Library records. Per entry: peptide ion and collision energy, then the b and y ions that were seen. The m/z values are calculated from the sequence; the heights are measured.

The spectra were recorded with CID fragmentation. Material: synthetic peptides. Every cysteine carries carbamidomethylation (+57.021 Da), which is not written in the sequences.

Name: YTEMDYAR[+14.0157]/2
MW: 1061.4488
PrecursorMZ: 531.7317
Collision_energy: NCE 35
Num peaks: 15
189.135 250 y1
260.172 70 y2
265.118 320 b2
394.161 180 b3
399.676 70 y6(2+)
423.235 200 y3
450.200 60 y7(2+)
525.201 60 b4
538.262 220 y4
640.228 100 b5
669.302 460 y5
798.345 999 y6
803.292 130 b6
874.329 120 b7
899.393 100 y7

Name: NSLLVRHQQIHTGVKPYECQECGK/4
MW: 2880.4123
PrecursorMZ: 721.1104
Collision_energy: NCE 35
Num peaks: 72
311.137 36 y5(2+)
315.166 125 b3
316.851 18 b8(3+)
342.214 36 b6(2+)
359.537 18 b9(3+)
364.165 143 y3
391.152 54 y6(2+)
410.743 71 b7(2+)
428.250 89 b4
433.522 18 y10(3+)
442.918 71 b11(3+)
455.673 54 y7(2+)
466.544 36 y11(3+)
474.772 71 b8(2+)
476.600 71 b12(3+)
485.552 54 y12(3+)
493.208 71 y4
495.608 54 b13(3+)
519.234 89 y13(3+)
527.319 71 b5
528.630 54 b14(3+)
537.205 107 y8(2+)
538.802 214 b9(2+)
564.920 107 y14(3+)
571.329 89 b15(3+)
585.731 250 y9(2+)
595.344 232 b10(2+)
602.615 89 y15(3+)
603.680 214 b16(3+)
621.266 303 y5
645.301 178 y16(3+)
649.779 392 y10(2+)
658.034 178 b17(3+)
663.873 303 b11(2+)
683.420 428 b6
687.988 250 y17(3+)
699.313 678 y11(2+)
701.048 178 b18(3+)
714.397 36 b12(2+)
727.824 36 y12(2+)
733.674 36 y18(3+)
742.908 143 b13(2+)
754.392 54 b19(3+)
778.348 446 y13(2+)
781.297 303 y6
785.708 125 y19(3+)
792.442 339 b14(2+)
797.078 89 b20(3+)
818.730 446 y20(3+)
820.479 161 b7
840.092 268 b21(3+)
846.877 589 y14(2+)
856.489 999 b15(2+)
893.436 125 b22(3+)
894.120 820 y22(3+)
903.419 232 y15(2+)
905.016 89 b16(2+)
910.339 232 y7
912.443 161 b23(3+)
923.130 214 y23(3+)
948.537 89 b8
967.448 161 y16(2+)
986.547 54 b17(2+)
1031.478 54 y17(2+)
1073.403 125 y8
1076.596 36 b9
1131.084 18 b19(2+)
1170.455 321 y9
1189.680 143 b10
1227.592 54 y20(2+)
1298.550 36 y10
1454.640 18 y12

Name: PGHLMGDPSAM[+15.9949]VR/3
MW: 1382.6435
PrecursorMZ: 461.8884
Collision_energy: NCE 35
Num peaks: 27
175.119 10 y1
246.634 20 y4(2+)
268.636 50 b5(2+)
274.187 20 y2
292.140 30 b3
297.147 10 b6(2+)
338.676 999 y6(2+)
354.660 629 b7(2+)
396.189 30 y7(2+)
403.187 30 b8(2+)
405.224 120 b4
421.223 60 y3
424.700 60 y8(2+)
446.703 150 b9(2+)
482.221 30 b10(2+)
490.220 90 y9(2+)
492.260 130 y4
536.265 50 b5
546.762 30 y10(2+)
555.739 30 b11(2+)
579.292 130 y5
593.286 30 b6
605.273 10 b12(2+)
676.345 350 y6
708.313 390 b7
848.393 40 y8
892.398 10 b9

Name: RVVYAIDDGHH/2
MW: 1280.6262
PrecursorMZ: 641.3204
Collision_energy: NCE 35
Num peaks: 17
293.136 19 y2
350.157 154 y3
355.245 38 b3
465.184 346 y4
518.309 58 b4
563.786 423 b10(2+)
580.211 96 y5
589.346 58 b5
693.295 38 y6
702.430 154 b6
764.332 38 y7
817.457 749 b7
927.396 38 y8
932.484 730 b8
989.505 307 b9
1125.532 38 y10
1126.564 999 b10